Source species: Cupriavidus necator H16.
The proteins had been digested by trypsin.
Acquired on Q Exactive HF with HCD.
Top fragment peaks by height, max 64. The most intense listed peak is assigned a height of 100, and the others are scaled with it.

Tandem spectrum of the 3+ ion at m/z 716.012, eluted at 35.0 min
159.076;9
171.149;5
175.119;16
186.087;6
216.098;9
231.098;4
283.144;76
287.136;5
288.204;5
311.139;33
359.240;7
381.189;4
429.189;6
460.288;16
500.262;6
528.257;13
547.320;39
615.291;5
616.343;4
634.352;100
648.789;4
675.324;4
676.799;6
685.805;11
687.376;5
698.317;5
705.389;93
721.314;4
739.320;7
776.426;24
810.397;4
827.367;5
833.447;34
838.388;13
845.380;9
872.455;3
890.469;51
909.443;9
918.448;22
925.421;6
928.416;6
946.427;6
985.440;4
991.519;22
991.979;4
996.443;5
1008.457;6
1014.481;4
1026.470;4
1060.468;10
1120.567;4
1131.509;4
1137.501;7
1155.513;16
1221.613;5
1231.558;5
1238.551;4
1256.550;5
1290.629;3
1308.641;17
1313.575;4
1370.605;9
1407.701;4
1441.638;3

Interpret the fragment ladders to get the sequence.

From precursor m/z 716.012 and charge 3+, the neutral mass comes to 2145.014 Da.

y series, C-terminal end first, starting from the mass of water plus a proton (19.018):
y1 175.119: +156.101 = R
y2 288.204: +113.085 = L/I
y3 359.240: +71.036 = A
y4 460.288: +101.048 = T
y5 547.320: +87.032 = S
y6 634.352: +87.032 = S
y7 705.389: +71.037 = A
y8 776.426: +71.037 = A
y9 833.447: +57.021 = G
y10 890.469: +57.022 = G
y11 991.519: +101.050 = T
y12 1120.567: +129.048 = E
y13 1221.613: +101.046 = T
y14 1308.641: +87.028 = S
y15 1407.701: +99.060 = V
Last y ion to MH+: 738.32 = a gap, left open

b series, N-terminal end first, starting from the mass of a proton (1.007):
b2 311.139: +310.132 = a gap that fits F + Y (order open)
b(n) 739.320: +428.181 = a gap, left open
b(n) 838.388: +99.068 = V
b(n) 925.421: +87.033 = S
b(n) 1026.470: +101.049 = T
b(n) 1155.513: +129.043 = E
b(n) 1256.550: +101.037 = T
b(n) 1313.575: +57.025 = G
b(n) 1370.605: +57.030 = G
b(n) 1441.638: +71.033 = A

Reading, N- to C-terminus: <gap 310.132><gap 428.181>VSTETGGAASSTALR (unresolved stretches are given as masses). Each L may be isoleucine.

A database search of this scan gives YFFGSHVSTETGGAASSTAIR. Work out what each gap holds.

YF accounts for the 310.132 gap (calc. 310.132).
FGSH accounts for the 428.181 gap (calc. 428.181).
Whole peptide: calculated 2145.013 Da, measured 2145.014.

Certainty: 99%
Labelled peaks:
634.352	y6
705.389	y7
283.144	a2
890.469	y10
547.320	y5
833.447	y9
311.139	b2
776.426	y8
991.519	y11
918.448	y19++
1308.641	y14
175.119	y1
460.288	y4
1155.513	b10
838.388	b7
685.805	b13++
1370.605	b13
159.076	internal TG
909.443	y19-H2O++
216.098	internal TGG
739.320	b6
359.240	y3
1137.501	b10-H2O
925.421	b8
676.799	b13-H2O++
1008.457	b9-H2O
429.189	internal FGSH
186.087	internal GGA
287.136	internal TGGA
1256.550	b11
288.204	y2
687.376	y7-H2O
1221.613	y13
991.979	y20++
1120.567	y12
381.189	internal GSHV
1313.575	b12
1026.470	b9
810.397	a7
1238.551	b11-H2O
1407.701	y15
616.343	y6-H2O
231.098	internal TE
1441.638	b14
1290.629	y14-H2O
872.455	y10-H2O